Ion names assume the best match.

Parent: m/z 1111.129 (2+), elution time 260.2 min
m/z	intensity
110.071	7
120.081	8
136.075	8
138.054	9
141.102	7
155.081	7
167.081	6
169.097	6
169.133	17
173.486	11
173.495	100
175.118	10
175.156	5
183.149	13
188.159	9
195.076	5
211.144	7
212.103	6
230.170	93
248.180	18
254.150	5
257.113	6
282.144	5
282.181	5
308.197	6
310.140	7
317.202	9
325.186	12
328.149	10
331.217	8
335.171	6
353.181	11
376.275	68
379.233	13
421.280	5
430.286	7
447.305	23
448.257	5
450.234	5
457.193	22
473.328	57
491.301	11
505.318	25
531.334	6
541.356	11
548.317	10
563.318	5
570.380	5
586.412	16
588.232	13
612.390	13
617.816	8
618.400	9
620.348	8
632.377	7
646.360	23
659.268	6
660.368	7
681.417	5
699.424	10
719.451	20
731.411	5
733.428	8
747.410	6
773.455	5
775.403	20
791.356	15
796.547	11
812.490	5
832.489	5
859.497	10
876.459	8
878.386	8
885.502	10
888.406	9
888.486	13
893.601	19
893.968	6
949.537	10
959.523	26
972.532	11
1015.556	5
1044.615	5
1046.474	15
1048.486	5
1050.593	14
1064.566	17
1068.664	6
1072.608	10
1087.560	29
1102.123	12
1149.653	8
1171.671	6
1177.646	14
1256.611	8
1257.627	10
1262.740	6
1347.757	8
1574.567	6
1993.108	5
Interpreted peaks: 110.071: imm(H) | 175.118: y1 | 230.170: intact tag | 660.368: y5 | 731.411: y6 | 959.523: y7 | 1015.556: b15-NH3²⁺ | 1050.593: b7 | 1072.608: y8 | 1102.123: parent-H2O²⁺ | 1149.653: b8 | 1171.671: y9 | 1262.740: b9
Rank 1: (+229.16)-VLHEQDVVLK(+100.02)AVTRER
Assignment confidence: very low, 25%
Other candidates: (+229.16)-SLM(+15.99)PRTLESQITLEK(+229.16) at M+1, very low, 20%; something else, low, 55%

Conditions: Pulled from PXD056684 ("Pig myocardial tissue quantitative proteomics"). Sample species: Sus scrofa domesticus. Sample details: strain: Large White; material: myocardial tissue. The digestion used trypsin. Spectra were acquired by HCD fragmentation; the instrument was Orbitrap Fusion.